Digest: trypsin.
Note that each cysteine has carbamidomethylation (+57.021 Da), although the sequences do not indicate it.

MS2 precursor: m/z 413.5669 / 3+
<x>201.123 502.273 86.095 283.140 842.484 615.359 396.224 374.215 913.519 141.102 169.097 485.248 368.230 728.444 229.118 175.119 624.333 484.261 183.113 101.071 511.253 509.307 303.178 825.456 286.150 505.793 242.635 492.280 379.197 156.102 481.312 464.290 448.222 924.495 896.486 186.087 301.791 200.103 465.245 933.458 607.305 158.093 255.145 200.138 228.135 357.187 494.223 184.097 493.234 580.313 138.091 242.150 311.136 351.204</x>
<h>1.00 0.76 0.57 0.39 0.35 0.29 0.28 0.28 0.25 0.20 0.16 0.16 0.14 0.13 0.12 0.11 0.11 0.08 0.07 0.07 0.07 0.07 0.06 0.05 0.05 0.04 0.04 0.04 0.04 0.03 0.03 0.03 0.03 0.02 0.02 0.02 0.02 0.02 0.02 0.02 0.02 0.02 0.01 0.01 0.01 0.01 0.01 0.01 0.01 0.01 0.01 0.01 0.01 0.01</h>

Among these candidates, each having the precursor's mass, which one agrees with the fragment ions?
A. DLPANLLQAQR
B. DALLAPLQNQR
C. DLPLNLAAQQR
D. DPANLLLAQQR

Candidate A.

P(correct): 0.99
Annotation: 86.095 = imm L/I, 101.071 = imm Q, 141.102 = PA-CO internal, 158.093 = y1-NH3+, 169.097 = PA internal, 175.119 = y1+, 186.087 = AN internal, 200.103 = QA internal, 200.138 = NL-CO internal, 201.123 = a2+, 228.135 = NL internal, 229.118 = b2+, 242.150 = LQ internal, 283.140 = PAN internal, 286.150 = y2-NH3+, 303.178 = y2+, 357.187 = y3-NH3+, 374.215 = y3+, 379.197 = b4-H2O+, 396.224 = LPAN internal, 484.261 = y4-H2O+, 485.248 = y4-NH3+, 494.223 = b5-NH3+, 502.273 = y4+, 505.793 = y9++, 509.307 = PANLL internal, 511.253 = b5+, 607.305 = b6-NH3+, 615.359 = y5+, 624.333 = b6+, 728.444 = y6+, 825.456 = y7-NH3+, 842.484 = y7+, 896.486 = y8-NH3+, 913.519 = y8+